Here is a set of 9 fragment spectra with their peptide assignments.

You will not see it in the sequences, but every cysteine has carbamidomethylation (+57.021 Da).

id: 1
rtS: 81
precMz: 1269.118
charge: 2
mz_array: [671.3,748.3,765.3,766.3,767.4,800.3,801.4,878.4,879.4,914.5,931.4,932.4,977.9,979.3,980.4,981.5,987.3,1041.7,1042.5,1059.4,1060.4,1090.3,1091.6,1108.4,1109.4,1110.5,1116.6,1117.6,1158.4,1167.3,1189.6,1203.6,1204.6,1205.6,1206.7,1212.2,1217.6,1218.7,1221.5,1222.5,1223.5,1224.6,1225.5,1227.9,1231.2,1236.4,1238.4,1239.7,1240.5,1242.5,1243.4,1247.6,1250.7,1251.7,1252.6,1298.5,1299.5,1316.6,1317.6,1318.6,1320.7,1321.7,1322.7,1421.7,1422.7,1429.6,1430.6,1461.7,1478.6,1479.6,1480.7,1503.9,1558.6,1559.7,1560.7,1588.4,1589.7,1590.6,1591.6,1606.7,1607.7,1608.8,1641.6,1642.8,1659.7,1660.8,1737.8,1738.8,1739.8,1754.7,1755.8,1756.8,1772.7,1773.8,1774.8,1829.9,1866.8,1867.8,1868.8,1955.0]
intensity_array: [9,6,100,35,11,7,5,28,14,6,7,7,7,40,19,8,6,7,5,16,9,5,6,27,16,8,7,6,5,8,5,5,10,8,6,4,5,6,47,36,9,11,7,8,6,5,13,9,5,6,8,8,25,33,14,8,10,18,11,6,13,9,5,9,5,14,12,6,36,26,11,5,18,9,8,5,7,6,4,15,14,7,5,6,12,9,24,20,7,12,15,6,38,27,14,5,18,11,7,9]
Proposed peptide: AKEDNIEMQGTVLETLPNTMFR (99%)
Mods: none | Intensity explained: 69% | Observed mass: 2536.221 Da
Peak assignments: [(765.3, "y6"), (1221.5, "y10"), (979.3, "y8"), (1772.7, "b16"), (1478.6, "y13"), (1222.5, "y10 M+1"), (766.3, "y6 M+1"), (878.4, "y7"), (1773.8, "b16 M+1"), (1108.4, "y9"), (1479.6, "y13 M+1"), (1737.8, "y15"), (1738.8, "y15 M+1"), (980.4, "y8 M+1"), (1866.8, "y16"), (1558.6, "b14"), (1316.6, "b12"), (1059.4, "b9"), (1109.4, "y9 M+1"), (1606.7, "y14"), (1755.8, "b16-NH3"), (1607.7, "y14 M+1"), (1429.6, "b13"), (879.4, "y7 M+1"), (1320.7, "y11"), (1430.6, "b13 M+1"), (1659.7, "b15"), (1754.7, "b16-H2O"), (1224.6, "y21-H2O^2+"), (1317.6, "b12 M+1"), (1867.8, "y16 M+1"), (1299.5, "b12-NH3"), (1559.7, "b14 M+1"), (1060.4, "b9 M+1"), (671.3, "b6"), (1660.8, "b15 M+1"), (1321.7, "y11 M+1"), (1421.7, "y12"), (1298.5, "b12-H2O"), (931.4, "b8"), (1589.7, "y14-NH3"), (800.3, "b7"), (1590.6, "y14-NH3 M+1"), (1756.8, "b16-NH3 M+1"), (1642.8, "b15-NH3"), (1461.7, "y13-NH3"), (748.3, "y6-NH3"), (1422.7, "y12 M+1"), (1641.6, "b15-H2O"), (1090.3, "y9-H2O")]

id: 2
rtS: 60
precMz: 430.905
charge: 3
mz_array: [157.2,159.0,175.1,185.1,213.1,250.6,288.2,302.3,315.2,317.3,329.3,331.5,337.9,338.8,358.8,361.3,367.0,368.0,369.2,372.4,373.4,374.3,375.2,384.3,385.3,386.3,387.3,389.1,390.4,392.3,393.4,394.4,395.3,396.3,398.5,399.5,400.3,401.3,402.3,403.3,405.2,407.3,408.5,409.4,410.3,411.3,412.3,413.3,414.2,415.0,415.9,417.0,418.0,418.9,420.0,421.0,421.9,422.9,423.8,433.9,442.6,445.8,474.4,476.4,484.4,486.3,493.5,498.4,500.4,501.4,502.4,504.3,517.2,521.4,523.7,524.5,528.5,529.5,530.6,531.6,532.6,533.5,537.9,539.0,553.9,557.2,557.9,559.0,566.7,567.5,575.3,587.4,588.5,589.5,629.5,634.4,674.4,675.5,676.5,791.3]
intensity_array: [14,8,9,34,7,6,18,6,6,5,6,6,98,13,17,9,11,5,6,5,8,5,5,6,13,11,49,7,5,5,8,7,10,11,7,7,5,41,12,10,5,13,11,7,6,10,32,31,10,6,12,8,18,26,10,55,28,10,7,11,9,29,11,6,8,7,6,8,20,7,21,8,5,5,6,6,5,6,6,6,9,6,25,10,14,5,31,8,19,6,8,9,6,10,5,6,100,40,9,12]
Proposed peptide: SAFTPASEVLLR (99%)
Mods: none | Intensity explained: 24% | Observed mass: 1289.693 Da
Peak assignments: [(387.3, "b8-H2O^2+"), (401.3, "y3"), (445.8, "b9^2+"), (502.4, "b10^2+"), (500.4, "y4"), (566.7, "y10^2+"), (288.2, "y2 or b6^2+"), (358.8, "y6^2+"), (157.2, "y1-H2O"), (407.3, "b4"), (402.3, "y3 M+1"), (791.3, "b8"), (396.3, "b8^2+"), (175.1, "y1"), (575.3, "b6"), (504.3, "b5"), (159.0, "b2"), (501.4, "y4 M+1"), (629.5, "y5")]

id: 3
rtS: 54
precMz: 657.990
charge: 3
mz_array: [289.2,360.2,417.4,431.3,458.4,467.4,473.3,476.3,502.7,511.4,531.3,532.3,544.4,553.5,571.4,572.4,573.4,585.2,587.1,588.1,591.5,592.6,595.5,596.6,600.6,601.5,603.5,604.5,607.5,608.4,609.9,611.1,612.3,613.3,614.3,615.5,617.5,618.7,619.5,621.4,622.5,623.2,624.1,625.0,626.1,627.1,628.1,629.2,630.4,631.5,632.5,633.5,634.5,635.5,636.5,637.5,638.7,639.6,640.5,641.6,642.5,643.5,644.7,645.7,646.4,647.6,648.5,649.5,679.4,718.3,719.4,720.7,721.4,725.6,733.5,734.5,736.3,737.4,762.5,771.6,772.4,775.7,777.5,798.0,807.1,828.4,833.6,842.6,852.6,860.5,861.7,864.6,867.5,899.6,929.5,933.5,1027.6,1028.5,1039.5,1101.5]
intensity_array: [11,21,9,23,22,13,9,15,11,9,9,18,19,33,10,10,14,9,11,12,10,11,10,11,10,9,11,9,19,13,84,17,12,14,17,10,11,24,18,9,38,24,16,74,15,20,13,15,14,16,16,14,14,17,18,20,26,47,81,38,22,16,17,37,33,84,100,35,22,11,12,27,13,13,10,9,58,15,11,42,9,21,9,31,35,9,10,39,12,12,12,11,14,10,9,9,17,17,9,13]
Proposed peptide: HIAAPNETVATMGFTAANR (99%)
Mods: none | Intensity explained: 28% | Observed mass: 1970.948 Da
Peak assignments: [(609.9, "b12-H2O^2+"), (647.6, "b13^2+"), (736.3, "y7"), (771.6, "b15^2+"), (842.6, "b17^2+"), (807.1, "b16^2+"), (553.5, "b11^2+"), (798.0, "b16-H2O^2+"), (431.3, "y4"), (679.4, "y6"), (360.2, "y3"), (532.3, "y5"), (737.4, "y7 M+1"), (867.5, "y8"), (467.4, "b9^2+"), (289.2, "y2"), (899.6, "b18^2+"), (733.5, "b7"), (1039.5, "y10"), (933.5, "b9")]

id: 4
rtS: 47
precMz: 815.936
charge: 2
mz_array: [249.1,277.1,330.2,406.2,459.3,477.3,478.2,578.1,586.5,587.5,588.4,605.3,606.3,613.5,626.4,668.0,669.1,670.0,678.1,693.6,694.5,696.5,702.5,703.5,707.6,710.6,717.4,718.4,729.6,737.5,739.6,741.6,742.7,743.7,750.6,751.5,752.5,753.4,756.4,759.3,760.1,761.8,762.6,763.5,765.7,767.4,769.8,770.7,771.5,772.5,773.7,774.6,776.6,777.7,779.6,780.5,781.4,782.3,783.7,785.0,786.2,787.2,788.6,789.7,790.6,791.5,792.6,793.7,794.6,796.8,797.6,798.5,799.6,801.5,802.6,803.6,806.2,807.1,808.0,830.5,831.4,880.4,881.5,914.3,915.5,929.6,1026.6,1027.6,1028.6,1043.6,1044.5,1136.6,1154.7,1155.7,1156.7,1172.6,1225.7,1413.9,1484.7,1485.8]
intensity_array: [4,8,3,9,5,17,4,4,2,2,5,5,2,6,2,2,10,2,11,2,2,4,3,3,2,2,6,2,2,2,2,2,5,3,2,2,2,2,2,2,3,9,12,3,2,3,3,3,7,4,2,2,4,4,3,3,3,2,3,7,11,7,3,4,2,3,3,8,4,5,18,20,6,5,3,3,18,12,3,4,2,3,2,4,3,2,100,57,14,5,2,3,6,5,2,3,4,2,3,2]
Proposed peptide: FEEAKPVLEEQLAK (99%)
Mods: none | Intensity explained: 47% | Observed mass: 1629.857 Da
Peak assignments: [(1026.6, "y9"), (1027.6, "y9 M+1"), (477.3, "b4"), (678.1, "y12^2+"), (669.1, "y12-H2O^2+"), (406.2, "b3"), (277.1, "b2"), (1154.7, "y10"), (717.4, "y6"), (605.3, "b5"), (459.3, "y4"), (1043.6, "b9"), (801.5, "b7"), (1225.7, "y11"), (249.1, "a2"), (830.5, "y7"), (478.2, "b4 M+1"), (1172.6, "b10"), (802.6, "b7 M+1"), (1484.7, "b13"), (831.4, "y7 M+1"), (1413.9, "b12"), (1485.8, "b13 M+1"), (1044.5, "b9 M+1"), (718.4, "y6 M+1"), (929.6, "y8"), (606.3, "b5 M+1")]

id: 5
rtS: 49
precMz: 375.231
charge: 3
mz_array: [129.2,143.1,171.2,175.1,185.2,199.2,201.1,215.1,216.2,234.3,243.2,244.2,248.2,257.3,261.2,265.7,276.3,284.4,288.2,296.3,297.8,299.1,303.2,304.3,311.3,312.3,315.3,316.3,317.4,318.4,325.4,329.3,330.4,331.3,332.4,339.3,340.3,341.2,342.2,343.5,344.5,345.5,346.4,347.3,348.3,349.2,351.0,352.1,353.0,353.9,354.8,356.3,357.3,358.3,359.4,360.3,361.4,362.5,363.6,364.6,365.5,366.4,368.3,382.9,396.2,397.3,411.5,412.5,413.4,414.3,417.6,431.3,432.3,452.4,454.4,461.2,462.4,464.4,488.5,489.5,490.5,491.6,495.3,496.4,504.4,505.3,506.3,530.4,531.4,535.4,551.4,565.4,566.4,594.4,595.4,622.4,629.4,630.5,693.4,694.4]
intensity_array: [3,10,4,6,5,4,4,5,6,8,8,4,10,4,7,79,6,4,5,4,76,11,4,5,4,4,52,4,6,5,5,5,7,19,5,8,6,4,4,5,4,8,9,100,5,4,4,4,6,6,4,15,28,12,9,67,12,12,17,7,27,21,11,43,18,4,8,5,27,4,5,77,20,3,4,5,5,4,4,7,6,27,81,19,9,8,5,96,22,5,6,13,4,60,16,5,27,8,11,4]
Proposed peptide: AAGVPVVVAVNK (99%)
Mods: none | Intensity explained: 65% | Observed mass: 1122.671 Da
Peak assignments: [(347.3, "b8^2+"), (530.4, "y5"), (495.3, "b6"), (265.7, "y5^2+"), (431.3, "y4"), (297.8, "b7^2+"), (360.3, "y3"), (594.4, "b7"), (315.3, "y6^2+"), (382.9, "b9^2+"), (413.4, "y8^2+"), (629.4, "y6"), (491.6, "y10^2+"), (531.4, "y5 M+1"), (496.4, "b6 M+1"), (396.2, "b5"), (595.4, "b7 M+1"), (361.4, "y3 M+1"), (693.4, "b8"), (368.3, "a5"), (299.1, "b4"), (248.2, "b6^2+"), (143.1, "b2"), (630.5, "y6 M+1"), (261.2, "y2"), (397.3, "b5 M+1"), (694.4, "b8 M+1")]

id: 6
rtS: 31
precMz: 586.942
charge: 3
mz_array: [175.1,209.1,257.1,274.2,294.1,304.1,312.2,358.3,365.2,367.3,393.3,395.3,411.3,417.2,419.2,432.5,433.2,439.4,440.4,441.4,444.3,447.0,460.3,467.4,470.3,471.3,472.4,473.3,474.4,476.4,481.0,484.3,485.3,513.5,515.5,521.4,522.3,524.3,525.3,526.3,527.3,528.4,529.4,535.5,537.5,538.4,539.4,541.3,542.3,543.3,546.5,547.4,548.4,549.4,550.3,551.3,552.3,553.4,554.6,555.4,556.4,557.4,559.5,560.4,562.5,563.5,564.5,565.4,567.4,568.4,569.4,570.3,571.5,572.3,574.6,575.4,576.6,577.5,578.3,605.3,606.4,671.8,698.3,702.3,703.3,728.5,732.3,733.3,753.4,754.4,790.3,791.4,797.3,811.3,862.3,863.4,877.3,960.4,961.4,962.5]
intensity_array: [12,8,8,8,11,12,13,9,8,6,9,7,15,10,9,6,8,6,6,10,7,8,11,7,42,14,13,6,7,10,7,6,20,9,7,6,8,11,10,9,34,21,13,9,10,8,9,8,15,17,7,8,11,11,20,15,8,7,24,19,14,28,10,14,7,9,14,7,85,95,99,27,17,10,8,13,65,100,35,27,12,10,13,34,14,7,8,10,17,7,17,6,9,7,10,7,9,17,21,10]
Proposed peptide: SQQHTTQASGQGMLER (99%)
Mods: none | Intensity explained: 17% | Observed mass: 1757.804 Da
Peak assignments: [(577.5, "b11^2+"), (605.3, "y5"), (485.3, "b9^2+"), (790.3, "y7"), (175.1, "y1"), (304.1, "y2"), (548.4, "y4"), (417.2, "y3"), (733.3, "y6"), (671.8, "b13^2+"), (877.3, "y8"), (811.3, "b7"), (728.5, "b14^2+"), (791.4, "y7 M+1"), (439.4, "y8^2+"), (367.3, "y6^2+")]

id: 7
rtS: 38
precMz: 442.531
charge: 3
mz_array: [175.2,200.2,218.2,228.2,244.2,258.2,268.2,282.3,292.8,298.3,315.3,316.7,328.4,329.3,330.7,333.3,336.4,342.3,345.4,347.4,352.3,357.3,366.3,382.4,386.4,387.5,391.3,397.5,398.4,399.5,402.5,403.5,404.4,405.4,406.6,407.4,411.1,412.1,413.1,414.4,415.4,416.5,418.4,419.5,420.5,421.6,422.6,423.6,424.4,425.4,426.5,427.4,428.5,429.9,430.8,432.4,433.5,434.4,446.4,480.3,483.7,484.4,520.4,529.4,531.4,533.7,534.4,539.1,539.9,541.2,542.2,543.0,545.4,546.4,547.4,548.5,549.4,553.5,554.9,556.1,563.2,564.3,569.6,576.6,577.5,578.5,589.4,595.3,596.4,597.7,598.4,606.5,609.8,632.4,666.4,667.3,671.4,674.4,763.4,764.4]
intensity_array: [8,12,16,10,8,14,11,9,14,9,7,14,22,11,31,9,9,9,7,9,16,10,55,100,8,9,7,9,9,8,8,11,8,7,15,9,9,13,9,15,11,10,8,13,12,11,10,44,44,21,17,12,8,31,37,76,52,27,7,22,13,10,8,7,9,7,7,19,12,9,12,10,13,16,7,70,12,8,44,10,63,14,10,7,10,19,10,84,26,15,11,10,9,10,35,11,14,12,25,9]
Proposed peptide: MKGDMPADFDAK (99%)
Mods: none | Intensity explained: 35% | Observed mass: 1324.571 Da
Peak assignments: [(382.4, "y7^2+"), (595.3, "y5"), (563.2, "b5"), (366.3, "b7^2+"), (554.9, "b10^2+"), (423.6, "b8^2+"), (666.4, "y6"), (330.7, "b6^2+"), (596.4, "y5 M+1"), (763.4, "y7"), (480.3, "y4"), (218.2, "y2"), (564.3, "b5 M+1"), (200.2, "y2-H2O"), (667.3, "y6 M+1"), (333.3, "y3"), (764.4, "y7 M+1"), (533.7, "y10^2+")]

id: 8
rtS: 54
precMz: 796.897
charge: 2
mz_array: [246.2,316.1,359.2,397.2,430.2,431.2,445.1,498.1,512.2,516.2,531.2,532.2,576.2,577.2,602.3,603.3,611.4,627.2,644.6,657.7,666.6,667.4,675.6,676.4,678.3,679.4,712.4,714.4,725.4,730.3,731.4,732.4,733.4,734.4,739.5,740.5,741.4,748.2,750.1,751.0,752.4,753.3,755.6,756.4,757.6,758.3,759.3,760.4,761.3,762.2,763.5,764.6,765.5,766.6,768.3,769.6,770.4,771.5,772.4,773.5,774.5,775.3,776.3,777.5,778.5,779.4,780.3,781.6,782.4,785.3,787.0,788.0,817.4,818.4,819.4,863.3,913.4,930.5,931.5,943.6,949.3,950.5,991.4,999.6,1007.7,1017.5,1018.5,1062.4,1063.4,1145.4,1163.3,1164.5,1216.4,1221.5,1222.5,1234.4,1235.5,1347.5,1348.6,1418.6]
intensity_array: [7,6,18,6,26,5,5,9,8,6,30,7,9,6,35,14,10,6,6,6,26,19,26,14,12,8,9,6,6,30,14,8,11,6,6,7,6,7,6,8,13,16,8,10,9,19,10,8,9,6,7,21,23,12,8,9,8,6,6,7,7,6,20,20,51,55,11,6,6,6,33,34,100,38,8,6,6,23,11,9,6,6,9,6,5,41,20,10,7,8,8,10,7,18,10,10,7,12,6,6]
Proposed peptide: LEEGM(+15.99)SLSQATALAR (99%)
Mods: oxidation on M5 | Intensity explained: 49% | Observed mass: 1591.779 Da
Peak assignments: [(817.4, "y8"), (1017.5, "y10"), (818.4, "y8 M+1"), (602.3, "y6"), (788.0, "precursor-H2O^2+"), (730.3, "y7"), (531.2, "y5"), (430.2, "y4"), (930.5, "y9"), (776.3, "b7"), (1018.5, "y10 M+1"), (758.3, "b7-H2O"), (359.2, "y3"), (1221.5, "y12"), (731.4, "y7 M+1"), (603.3, "y6 M+1"), (1347.5, "b13"), (931.5, "y9 M+1"), (1234.4, "b12"), (611.4, "y12^2+"), (1222.5, "y12 M+1"), (1164.5, "y11"), (1062.4, "b10"), (759.3, "b7-H2O M+1"), (576.2, "b5"), (991.4, "b9"), (1145.4, "b11-H2O"), (1216.4, "b12-H2O"), (1063.4, "b10 M+1"), (246.2, "y2"), (532.2, "y5 M+1"), (740.5, "y14^2+"), (1235.5, "b12 M+1"), (913.4, "y9-NH3"), (1348.6, "b13 M+1"), (863.3, "b8"), (1418.6, "b14"), (431.2, "y4 M+1")]

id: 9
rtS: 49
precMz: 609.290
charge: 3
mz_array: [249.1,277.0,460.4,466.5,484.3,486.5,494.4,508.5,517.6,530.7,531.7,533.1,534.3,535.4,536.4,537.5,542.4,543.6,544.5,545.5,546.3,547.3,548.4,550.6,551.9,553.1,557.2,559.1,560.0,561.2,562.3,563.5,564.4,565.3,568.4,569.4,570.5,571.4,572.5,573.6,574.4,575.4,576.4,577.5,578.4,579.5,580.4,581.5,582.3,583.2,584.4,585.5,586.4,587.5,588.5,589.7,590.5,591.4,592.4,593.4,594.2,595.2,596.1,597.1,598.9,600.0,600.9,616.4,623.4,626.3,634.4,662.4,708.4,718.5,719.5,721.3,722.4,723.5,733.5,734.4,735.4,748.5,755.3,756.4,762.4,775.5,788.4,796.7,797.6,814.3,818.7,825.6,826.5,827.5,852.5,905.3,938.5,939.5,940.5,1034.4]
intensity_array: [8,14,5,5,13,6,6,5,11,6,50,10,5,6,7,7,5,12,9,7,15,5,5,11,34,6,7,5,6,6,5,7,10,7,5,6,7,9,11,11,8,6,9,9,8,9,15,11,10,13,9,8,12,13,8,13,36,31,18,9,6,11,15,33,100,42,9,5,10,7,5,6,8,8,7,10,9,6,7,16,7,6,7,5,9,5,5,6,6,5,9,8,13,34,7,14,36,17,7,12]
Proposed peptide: TAPEAGVELSYQNYQR (90%)
Mods: none | Intensity explained: 9% | Observed mass: 1824.848 Da
Peak assignments: [(827.5, "y14^2+"), (580.4, "y4"), (826.5, "b15^2+"), (762.4, "b14^2+"), (708.4, "y5"), (626.3, "b7"), (755.3, "b8"), (536.4, "y8^2+")]

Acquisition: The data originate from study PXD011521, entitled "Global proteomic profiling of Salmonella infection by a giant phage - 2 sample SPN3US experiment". The sample was digested using trypsin. Instrument | LTQ Orbitrap Velos. Fragment m/z values are accurate only to about 0.5.